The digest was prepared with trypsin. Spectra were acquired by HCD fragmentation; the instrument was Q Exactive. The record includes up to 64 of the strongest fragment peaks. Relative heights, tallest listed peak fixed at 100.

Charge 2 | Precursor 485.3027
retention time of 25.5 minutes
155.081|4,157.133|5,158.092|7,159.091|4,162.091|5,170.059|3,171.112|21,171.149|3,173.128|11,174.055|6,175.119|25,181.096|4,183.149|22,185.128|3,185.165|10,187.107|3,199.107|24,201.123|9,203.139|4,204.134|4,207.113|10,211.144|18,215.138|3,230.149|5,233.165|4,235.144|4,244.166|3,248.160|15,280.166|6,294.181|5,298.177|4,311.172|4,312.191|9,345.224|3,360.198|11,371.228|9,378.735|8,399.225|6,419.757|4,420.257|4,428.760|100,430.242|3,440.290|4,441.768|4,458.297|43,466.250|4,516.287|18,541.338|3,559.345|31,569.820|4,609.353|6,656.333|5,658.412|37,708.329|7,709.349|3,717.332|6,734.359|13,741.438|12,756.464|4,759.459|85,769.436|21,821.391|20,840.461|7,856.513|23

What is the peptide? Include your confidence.
LPTVTPLTK (prob. 0.99)

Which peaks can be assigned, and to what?
y8(2+): 428.76
y7: 759.46
y4: 458.30
y6: 658.41
y5: 559.35
internal-PT: 199.11
y8: 856.51
a2: 183.15
internal-PT-CO: 171.11
b2: 211.14
y2: 248.16
internal-TV-CO: 173.13
internal-TV: 201.12
b3: 312.19
y7-H2O(2+): 371.23
internal-PTV-H2O: 280.17
internal-PTVT: 399.23
b3-H2O: 294.18
y2-H2O: 230.15
y4-H2O: 440.29
internal-PT-H2O: 181.10
y8-H2O(2+) isotope: 420.26
y8-H2O(2+): 419.76
internal-PTV: 298.18
internal-LT: 215.14
y5-H2O: 541.34

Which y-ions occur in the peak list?
y2, y4, y5, y6, y7 and y8.

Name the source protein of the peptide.
26S proteasome regulatory subunit 4 homolog A-like (LOC104247743, A0A1U7YTK3, Nicotiana sylvestris), residues 53 to 61 (other genes whose proteins hold it: 2).